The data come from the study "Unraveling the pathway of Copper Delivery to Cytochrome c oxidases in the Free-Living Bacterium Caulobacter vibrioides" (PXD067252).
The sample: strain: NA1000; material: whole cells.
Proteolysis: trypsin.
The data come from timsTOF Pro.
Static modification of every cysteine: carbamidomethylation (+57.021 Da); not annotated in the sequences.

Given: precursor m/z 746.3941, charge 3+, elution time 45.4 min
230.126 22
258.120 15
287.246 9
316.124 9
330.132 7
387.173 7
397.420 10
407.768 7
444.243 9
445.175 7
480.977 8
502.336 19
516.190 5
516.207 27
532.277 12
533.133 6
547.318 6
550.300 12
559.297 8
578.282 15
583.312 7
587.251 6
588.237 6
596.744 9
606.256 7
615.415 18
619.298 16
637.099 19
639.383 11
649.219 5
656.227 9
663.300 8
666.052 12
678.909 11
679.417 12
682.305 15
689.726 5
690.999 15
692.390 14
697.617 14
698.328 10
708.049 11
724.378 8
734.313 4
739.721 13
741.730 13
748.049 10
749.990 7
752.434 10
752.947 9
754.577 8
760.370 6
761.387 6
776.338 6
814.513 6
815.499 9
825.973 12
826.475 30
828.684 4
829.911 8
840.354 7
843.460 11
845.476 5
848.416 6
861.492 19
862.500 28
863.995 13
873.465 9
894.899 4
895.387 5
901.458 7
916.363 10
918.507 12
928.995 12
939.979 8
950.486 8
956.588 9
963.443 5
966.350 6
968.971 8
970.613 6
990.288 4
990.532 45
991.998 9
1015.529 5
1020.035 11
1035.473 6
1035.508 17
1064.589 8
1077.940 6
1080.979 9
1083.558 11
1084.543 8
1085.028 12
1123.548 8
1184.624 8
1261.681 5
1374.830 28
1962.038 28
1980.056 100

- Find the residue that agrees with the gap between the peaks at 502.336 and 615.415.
  The peaks are 113.079 apart, matching leucine or isoleucine (L/I) with residue mass 113.084.

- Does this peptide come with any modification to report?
  Nope.

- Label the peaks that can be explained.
  502.336 -> y4, 615.415 -> y5, 814.513 -> y7, 407.768 -> y7^2, 970.613 -> y9, 639.383 -> y12^2, 1374.830 -> y13, 752.434 -> y14^2, 825.973 -> y15^2, 861.492 -> y16^2, 1980.056 -> y18, 990.532 -> y18^2, 1083.558 -> y19^2, 258.120 -> b2, 387.173 -> b3, 516.207 -> b4, 587.251 -> b5, 734.313 -> b6, 1962.038 -> b18, 678.909 -> y13-H2O^2, 230.126 -> a2, 330.132 -> EEA internal, 445.175 -> WEE internal, 679.417 -> y13-H2O^2 iso1

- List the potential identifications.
  #1 AWEEAFEPHGIGVAQILLTR (near certain)

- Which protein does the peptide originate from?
  Glutamate 5-kinase (proB, B8GYI6), residues 95 to 114.

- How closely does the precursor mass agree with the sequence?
  Computed m/z 746.3953, giving -1.6 ppm error.

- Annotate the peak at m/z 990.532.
  m/z 990.532 represents y18^2, namely the last 18 residues (EEAFEPHGIGVAQILLTR), charge 2+.

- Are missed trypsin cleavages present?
  None were missed.